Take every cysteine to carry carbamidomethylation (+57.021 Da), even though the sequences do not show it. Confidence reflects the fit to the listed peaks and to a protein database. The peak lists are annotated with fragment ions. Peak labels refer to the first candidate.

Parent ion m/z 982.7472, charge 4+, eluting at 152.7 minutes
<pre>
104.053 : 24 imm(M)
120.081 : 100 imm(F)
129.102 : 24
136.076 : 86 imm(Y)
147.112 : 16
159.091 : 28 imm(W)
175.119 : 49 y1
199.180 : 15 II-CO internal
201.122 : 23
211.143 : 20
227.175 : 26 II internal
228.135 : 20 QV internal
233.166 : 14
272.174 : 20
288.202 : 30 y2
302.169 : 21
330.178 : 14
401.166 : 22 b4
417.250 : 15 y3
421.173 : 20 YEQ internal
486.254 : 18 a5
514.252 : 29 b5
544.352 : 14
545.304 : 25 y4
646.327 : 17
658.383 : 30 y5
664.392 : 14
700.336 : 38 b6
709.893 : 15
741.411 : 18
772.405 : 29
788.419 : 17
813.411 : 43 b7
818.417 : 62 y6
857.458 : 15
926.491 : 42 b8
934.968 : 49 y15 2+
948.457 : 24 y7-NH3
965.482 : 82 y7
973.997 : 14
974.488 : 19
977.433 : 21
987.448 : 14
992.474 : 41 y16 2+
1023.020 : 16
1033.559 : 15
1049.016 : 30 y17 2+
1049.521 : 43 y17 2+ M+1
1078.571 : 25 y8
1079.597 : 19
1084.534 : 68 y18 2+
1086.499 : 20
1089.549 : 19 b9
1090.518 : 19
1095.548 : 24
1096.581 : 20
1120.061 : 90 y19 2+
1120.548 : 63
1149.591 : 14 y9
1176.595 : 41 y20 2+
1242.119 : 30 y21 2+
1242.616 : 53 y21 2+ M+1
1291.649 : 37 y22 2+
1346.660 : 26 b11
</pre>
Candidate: LGDDIWIIYEQVMIAALDYGRDDLALFCLQELR, very strong
Formula: C178H275N43O53S2
Theoretical neutral mass: 3926.9587 Da
Explained intensity: 72%
Species: Mus musculus
Measured neutral mass: 3926.960 Da

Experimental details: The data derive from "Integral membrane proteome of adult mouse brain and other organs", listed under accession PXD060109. Sample species: Mus musculus. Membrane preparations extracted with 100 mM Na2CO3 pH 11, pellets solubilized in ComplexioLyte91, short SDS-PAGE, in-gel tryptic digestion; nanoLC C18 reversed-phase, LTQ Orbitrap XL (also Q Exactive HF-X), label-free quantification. The sample: genotype: wild type; material: kidney; extract: integral membrane fraction (carbonate-extracted); time: adult. Digestion: trypsin.